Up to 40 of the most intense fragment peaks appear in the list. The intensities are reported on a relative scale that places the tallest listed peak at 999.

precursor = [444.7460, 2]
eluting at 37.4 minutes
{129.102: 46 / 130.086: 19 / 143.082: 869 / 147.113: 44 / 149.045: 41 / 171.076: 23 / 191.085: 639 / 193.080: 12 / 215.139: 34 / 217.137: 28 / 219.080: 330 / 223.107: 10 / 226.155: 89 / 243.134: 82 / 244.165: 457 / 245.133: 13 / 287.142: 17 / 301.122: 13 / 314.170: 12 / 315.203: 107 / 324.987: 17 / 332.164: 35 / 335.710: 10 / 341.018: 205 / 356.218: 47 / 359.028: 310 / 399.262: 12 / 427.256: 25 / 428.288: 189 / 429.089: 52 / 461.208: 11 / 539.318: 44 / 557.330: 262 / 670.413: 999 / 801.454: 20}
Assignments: 147.113 y1 | 244.165 y2 | 315.203 y3 | 428.288 y4 | 557.330 y5 | 670.413 y6 | 335.710 y6^2 | 801.454 y7 | 219.080 b2 | 332.164 b3 | 461.208 b4 | 129.102 y1-18 | 130.086 y1-17 | 226.155 y2-18 | 539.318 y5-18 | 191.085 a2 | 215.139 internal LE-28 | 217.137 internal ML-28 | 243.134 internal LE | 245.133 internal ML | 314.170 internal ELA | 356.218 internal LEL | 427.256 internal LELA
Proposed sequence: SMLELAPK (prob. 99%)
Elemental formula: C39H69N9O12S
Theoretical neutral mass: 887.4786 Da
Mass error: -1.3 ppm
Cleavages seen: 7 of 7
Organism: Homo sapiens
Order taken from the database: none

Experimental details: Sample organism: Homo sapiens. Fragmentation technique: HCD.